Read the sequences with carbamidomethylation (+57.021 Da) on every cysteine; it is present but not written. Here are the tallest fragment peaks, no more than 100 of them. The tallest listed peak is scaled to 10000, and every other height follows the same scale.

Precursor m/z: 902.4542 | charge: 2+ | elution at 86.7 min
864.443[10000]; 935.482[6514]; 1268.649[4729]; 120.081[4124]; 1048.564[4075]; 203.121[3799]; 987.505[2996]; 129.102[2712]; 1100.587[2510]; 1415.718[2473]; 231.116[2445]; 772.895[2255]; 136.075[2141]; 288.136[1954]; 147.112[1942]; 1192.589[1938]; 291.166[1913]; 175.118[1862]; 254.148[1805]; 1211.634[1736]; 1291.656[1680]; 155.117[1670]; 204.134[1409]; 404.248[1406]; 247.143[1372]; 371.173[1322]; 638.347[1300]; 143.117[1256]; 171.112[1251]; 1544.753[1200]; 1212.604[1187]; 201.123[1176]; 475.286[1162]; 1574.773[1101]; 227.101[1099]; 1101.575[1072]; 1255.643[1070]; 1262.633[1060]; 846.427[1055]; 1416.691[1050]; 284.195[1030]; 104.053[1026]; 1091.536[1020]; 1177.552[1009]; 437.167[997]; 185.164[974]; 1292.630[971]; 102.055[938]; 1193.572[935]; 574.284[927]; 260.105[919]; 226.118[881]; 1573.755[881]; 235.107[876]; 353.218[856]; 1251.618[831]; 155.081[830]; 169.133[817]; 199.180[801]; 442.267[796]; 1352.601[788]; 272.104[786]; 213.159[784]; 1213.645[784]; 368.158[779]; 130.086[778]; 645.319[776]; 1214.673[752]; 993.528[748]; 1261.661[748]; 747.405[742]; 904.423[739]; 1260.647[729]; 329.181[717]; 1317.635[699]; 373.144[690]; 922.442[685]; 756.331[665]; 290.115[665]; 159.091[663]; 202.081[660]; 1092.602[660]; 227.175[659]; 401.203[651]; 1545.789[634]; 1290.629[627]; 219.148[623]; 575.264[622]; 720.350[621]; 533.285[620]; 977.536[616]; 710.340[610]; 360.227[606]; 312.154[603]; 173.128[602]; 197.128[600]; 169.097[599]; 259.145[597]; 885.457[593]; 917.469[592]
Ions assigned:
y8 864.443
y9 935.482
y12 1268.649
Imm-F 120.081
y10 1048.564
a2 203.121
y1-18 129.102
y13 1415.718
b2 231.116
Imm-Y 136.075
b3 288.136
y1 147.112
y3 291.166
y11 1211.634
y2 204.134
y4 404.248
b4-18 371.173
y6 638.347
internal LS 201.123
y5 475.286
internal PE 227.101
y8-18 846.427
Imm-M 104.053
Imm-E 102.055
internal PEYAL 574.284
internal YA 235.107
y12-17 1251.618
internal MGT-18 272.104
internal FGY 368.158
y1-17 130.086
internal ALSG 329.181
b9-18 922.442
b7 756.331
internal MGT 290.115
b6-18 575.264
internal LS-28 173.128
internal AP 169.097
y9-18 917.469
Possible peptides:
1. VMGTFGYLAPEYALSGK | 99%
Chemical formula: C84H126N18O24S
Calculated mass: 1802.8913 Da
Error: +1.4 ppm
Organism: Marchantia polymorpha
Precursor neutral mass: 1802.894 Da
Order not shown by the fragments: V1-M2, P10-E11

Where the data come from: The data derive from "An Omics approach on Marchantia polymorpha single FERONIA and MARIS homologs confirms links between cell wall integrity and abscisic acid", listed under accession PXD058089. Species sampled: Marchantia polymorpha. Sample details: run type: fraction series; material: thallus with rhizoids; pooled conditions: Tak-1, Tak-2, Mpfer-1, Mpmri-1; extract: strong cation exchange fractionation; fraction: SCX fraction 7. Digestion enzyme: trypsin. Run on Q Exactive Plus, fragmented with HCD.